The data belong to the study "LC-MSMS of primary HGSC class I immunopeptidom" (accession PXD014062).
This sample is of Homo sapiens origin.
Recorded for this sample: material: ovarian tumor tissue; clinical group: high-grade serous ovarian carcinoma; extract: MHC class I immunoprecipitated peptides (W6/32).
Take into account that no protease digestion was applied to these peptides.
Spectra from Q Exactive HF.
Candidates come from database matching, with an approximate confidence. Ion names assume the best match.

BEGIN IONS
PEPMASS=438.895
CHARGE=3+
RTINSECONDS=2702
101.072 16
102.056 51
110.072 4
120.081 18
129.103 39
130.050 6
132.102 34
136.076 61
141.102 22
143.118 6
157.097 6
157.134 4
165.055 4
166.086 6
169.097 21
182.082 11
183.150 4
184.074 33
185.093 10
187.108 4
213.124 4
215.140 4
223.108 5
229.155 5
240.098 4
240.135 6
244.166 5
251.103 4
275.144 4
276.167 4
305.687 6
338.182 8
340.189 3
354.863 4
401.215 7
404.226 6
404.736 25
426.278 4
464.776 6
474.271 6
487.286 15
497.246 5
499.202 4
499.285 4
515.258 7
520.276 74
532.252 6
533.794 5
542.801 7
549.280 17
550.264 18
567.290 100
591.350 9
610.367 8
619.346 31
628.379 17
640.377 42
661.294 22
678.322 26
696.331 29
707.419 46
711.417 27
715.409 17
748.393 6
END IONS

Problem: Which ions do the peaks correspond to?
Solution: y1 +Y at 182.082, y2 +R at 338.182, y4 +QT at 567.290, y5 +E at 696.331, b4 at 520.276, b5 +V at 619.346, b6 +E at 748.393, y4-H2O at 549.280, y4-NH3 at 550.264, y4-H2O++ at 275.144, y5-H2O at 678.322, a5 at 591.350, int(EQTR) at 515.258, immonium Q at 101.072, immonium E at 102.056, immonium Y at 136.076

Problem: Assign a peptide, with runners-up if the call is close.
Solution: KIYDVEQTRY
Conf.: 99%
Other candidates: nothing close

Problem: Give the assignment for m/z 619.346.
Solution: m/z 619.346: b5, the first 5 residues (KIYDV), charge 1+.

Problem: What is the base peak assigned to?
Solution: For m/z 567.290, the assignment is y4: the last 4 residues (QTRY), charge 1+.

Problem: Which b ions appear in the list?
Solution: b4, b5 and b6.

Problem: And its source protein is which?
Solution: Ras GTPase-activating-like protein IQGAP2 (IQGAP2, Q13576), residues 91 to 100.